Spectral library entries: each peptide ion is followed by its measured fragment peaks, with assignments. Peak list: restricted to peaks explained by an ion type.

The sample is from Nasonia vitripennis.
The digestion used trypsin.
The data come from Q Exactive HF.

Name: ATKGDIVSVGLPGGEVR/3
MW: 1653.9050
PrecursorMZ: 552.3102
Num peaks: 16
159.113 5 int(VS-CO)
175.119 11 y1
187.107 4 int(VS)
274.187 11 y2
307.666 44 y6++
460.249 4 y4
517.272 21 y5
586.319 8 b6
597.299 4 y6-NH3
614.325 100 y6
685.389 8 b7
727.406 4 y7
754.408 10 b8-H2O
772.418 9 b8
784.430 19 y8
928.511 19 b10
Posterior probability: 0.99